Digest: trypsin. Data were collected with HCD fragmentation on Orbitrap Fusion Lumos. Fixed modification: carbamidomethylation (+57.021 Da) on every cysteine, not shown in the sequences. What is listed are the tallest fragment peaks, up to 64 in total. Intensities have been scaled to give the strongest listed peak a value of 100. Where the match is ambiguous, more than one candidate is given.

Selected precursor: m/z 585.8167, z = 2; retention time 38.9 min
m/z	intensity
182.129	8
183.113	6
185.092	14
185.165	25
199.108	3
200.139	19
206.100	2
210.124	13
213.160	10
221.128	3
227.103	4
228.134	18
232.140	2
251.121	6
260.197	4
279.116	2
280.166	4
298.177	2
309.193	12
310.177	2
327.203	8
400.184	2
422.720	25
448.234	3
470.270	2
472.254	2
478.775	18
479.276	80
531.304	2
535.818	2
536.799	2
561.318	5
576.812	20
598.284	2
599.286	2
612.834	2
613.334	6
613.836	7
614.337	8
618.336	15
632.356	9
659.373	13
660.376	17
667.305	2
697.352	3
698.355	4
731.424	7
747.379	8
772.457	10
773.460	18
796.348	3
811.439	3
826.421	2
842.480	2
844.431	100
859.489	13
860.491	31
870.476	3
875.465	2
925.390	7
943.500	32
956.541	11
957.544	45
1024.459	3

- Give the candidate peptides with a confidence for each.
  QVVPESWLGR (prob. 0.99)

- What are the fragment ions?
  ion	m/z
a2	200.14
b2-H2O	210.12
b2	228.13
y2	232.14
b3-H2O	309.19
b3-NH3	310.18
b3	327.20
y7(2+)	422.72
y8(2+)	472.25
y4	531.30
prec-H2O(2+)	576.81
y5	618.34
y6	747.38
y7	844.43
y8	943.50

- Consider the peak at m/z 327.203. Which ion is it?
  You are looking at b3 at m/z 327.203, which corresponds to the first 3 residues (QVV), charge 1+.

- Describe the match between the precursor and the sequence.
  That is an error of -0.4 ppm, since the calculated m/z is 585.8169.

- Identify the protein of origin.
  Guanine nucleotide-exchange factor SEC12 (CTHT_0024240, G0S5B7, Chaetomium thermophilum), residues 500 to 509.